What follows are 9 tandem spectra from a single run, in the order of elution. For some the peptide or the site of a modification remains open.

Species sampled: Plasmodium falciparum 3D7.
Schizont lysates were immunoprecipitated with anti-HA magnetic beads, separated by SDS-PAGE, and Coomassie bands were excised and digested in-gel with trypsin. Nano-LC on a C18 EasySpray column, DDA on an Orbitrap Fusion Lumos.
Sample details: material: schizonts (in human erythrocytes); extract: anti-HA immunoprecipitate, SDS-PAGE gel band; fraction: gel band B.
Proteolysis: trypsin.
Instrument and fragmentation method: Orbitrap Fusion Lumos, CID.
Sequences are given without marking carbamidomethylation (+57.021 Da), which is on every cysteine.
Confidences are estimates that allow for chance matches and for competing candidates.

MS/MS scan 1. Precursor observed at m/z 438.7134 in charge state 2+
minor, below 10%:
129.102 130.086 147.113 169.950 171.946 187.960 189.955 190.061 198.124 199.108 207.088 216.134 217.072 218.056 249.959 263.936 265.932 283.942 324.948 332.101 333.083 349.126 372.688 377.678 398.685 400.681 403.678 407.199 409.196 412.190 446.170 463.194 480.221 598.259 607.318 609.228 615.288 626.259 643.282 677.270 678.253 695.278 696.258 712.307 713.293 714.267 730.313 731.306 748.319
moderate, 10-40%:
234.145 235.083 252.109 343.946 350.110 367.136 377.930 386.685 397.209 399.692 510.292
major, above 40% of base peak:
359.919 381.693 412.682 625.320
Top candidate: NHDIYSK
Confidence: 99%
Modified residues: none
Assigned peaks: y1-H2O (129.102), y1-NH3 (130.086), y1 (147.113), y2-H2O (216.134), y2 (234.145), b2-NH3 (235.083), b2 (252.109), b3-H2O (349.126), b3-NH3 (350.110), b3 (367.136), y6-H2O²⁺ (372.688), y6²⁺ (381.693), y3 (397.209), b4-NH3 (463.194), b4 (480.221), y4 (510.292), a5 (615.288), y5 (625.320), b5-NH3 (626.259), b5 (643.282), b6-H2O (712.307), b6-NH3 (713.293), b6 (730.313)

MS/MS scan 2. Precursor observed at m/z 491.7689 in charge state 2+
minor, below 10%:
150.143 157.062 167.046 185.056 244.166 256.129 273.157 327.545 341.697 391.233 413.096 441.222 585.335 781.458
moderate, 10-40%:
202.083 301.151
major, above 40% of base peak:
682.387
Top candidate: SNVPLNNPK
Confidence: 99%
Modified residues: none
Assigned peaks: b2-NH3 (185.056), b2 (202.083), y2 (244.166), a3 (273.157), b3 (301.151), y6²⁺ (341.697), y7²⁺ (391.233), y5 (585.335), y6 (682.387), y7 (781.458)

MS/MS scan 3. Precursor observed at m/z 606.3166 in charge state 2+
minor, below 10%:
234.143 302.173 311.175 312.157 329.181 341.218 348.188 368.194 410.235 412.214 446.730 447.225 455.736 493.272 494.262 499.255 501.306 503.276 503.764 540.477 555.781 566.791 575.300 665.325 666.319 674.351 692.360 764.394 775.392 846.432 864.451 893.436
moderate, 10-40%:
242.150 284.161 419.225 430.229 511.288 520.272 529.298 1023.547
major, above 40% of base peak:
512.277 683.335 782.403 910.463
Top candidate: TSIQVYTANSK
Confidence: 99%
Modified residues: none
Assigned peaks: y2 (234.143), internal-IQ (242.150), b3-H2O (284.161), b3 (302.173), internal-SIQ (329.181), internal-IQV (341.218), y3 (348.188), y4 (419.225), b4 (430.229), y8-H2O²⁺ (446.730), y8-NH3²⁺ (447.225), y8²⁺ (455.736), a5 (501.306), y9-H2O²⁺ (503.276), y9-NH3²⁺ (503.764), b5-H2O (511.288), y9²⁺ (512.277), y5 (520.272), b5 (529.298), y6-H2O (665.325), b6-H2O (674.351), y6 (683.335), b6 (692.360), y7-H2O (764.394), b7-H2O (775.392), y7 (782.403), b8-H2O (846.432), b8 (864.451), y8-NH3 (893.436), y8 (910.463), y9 (1023.547)

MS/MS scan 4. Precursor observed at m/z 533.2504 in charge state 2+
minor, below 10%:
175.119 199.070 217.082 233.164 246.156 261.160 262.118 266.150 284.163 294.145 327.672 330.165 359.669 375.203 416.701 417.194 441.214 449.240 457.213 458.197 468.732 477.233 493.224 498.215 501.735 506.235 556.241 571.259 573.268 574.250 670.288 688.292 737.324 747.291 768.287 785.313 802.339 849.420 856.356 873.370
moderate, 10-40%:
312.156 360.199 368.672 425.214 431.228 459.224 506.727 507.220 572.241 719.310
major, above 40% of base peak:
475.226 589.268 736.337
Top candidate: ESLFNDNAR
Confidence: 99%
Modified residues: none
Assigned peaks: y1 (175.119), b2-H2O (199.070), b2 (217.082), internal-LF-CO (233.164), y2 (246.156), internal-LF (261.160), internal-FN (262.118), b3-H2O (312.156), b3 (330.165), y6-H2O²⁺ (359.669), y3 (360.199), y6²⁺ (368.672), internal-LFN (375.203), y7-NH3²⁺ (416.701), y7²⁺ (425.214), a4 (449.240), y4-H2O (457.213), y4-NH3 (458.197), b4-H2O (459.224), y8²⁺ (468.732), y4 (475.226), b4 (477.233), y5-H2O (571.259), y5-NH3 (572.241), b5-H2O (573.268), b5-NH3 (574.250), y5 (589.268), b6-H2O (688.292), y6-NH3 (719.310), y6 (736.337), b7-H2O (802.339), y7 (849.420), b8-H2O (873.370)

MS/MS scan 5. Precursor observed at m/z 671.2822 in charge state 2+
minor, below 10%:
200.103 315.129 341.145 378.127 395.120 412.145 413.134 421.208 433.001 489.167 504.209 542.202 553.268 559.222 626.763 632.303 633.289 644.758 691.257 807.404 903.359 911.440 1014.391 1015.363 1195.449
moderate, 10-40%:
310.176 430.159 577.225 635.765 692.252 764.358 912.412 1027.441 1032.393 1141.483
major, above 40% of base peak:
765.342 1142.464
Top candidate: AQDDFN(deam)PNEYK
Confidence: 98%
Modified residues: deamidation on N6
Assigned peaks: b2 (200.103), y2 (310.176), b3 (315.129), internal-PNE (341.145), internal-DDF (378.127), b4-H2O (412.145), b4-NH3 (413.134), y3-H2O (421.208), b4 (430.159), internal-PNEY (504.209), y4 (553.268), b5-H2O (559.222), b5 (577.225), y10-H2O²⁺ (626.763), y5-H2O (632.303), y5-NH3 (633.289), y10²⁺ (635.765), b6 (692.252), y6 (765.342), b8 (903.359), y7 (912.412), b9-H2O (1014.391), b9-NH3 (1015.363), y8 (1027.441), b9 (1032.393), y9 (1142.464), b10 (1195.449)

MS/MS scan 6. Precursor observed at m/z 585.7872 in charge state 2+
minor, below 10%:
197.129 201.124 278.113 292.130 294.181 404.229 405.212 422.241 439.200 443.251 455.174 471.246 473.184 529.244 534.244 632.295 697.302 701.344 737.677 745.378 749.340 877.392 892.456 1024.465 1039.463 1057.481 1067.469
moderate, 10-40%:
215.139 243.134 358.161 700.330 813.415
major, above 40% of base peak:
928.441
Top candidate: LEDLDYQFK
Confidence: 99%
Modified residues: none
Assigned peaks: a2 (215.139), b2 (243.134), internal-YQ (292.130), y2 (294.181), b3 (358.161), y3-H2O (404.229), y3-NH3 (405.212), y3 (422.241), internal-YQF (439.200), a4 (443.251), b4 (471.246), y8²⁺ (529.244), y5 (700.330), b6 (749.340), y6 (813.415), b7 (877.392), y7 (928.441), b8 (1024.465), y8-H2O (1039.463), y8 (1057.481)

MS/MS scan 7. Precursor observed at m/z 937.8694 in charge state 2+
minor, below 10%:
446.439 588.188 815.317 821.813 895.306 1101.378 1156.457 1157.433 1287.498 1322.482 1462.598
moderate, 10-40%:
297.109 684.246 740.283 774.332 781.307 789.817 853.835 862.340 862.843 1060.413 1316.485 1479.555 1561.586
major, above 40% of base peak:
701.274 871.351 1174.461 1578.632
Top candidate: DDENNINNGDTNYVYD
Confidence: 90%
Modified residues: none
Assigned peaks: y2 (297.109), b5 (588.188), b6-NH3 (684.246), b6 (701.274), y6 (774.332), b7 (815.317), y7-H2O (871.351), y9 (1060.413), y10-H2O (1156.457), y10-NH3 (1157.433), y10 (1174.461), b12 (1316.485), b13 (1479.555), b14-NH3 (1561.586), b14 (1578.632)

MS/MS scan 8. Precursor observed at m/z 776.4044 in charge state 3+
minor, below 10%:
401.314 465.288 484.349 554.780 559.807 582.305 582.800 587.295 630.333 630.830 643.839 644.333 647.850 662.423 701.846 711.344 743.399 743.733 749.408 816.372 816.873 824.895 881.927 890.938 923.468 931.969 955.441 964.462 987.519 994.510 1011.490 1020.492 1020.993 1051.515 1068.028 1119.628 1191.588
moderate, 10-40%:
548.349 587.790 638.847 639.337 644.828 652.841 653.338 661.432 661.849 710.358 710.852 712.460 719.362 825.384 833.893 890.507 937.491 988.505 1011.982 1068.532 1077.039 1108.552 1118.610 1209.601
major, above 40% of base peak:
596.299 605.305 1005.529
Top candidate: no confident match

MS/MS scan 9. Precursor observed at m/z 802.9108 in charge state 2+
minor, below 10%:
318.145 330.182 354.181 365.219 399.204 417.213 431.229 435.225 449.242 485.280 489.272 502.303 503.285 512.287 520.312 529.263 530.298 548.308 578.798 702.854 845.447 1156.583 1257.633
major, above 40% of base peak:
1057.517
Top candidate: ISFTVPDNLENEVK
Confidence: 90%
Modified residues: none
Assigned peaks: b3-H2O (330.182), b4-H2O (431.229), internal-SFTV (435.225), b4 (449.242), y4 (489.272), a5 (520.312), y9²⁺ (529.263), b5-H2O (530.298), b5 (548.308), y10²⁺ (578.798), y12²⁺ (702.854), y7 (845.447), y9 (1057.517), y10 (1156.583), y11 (1257.633)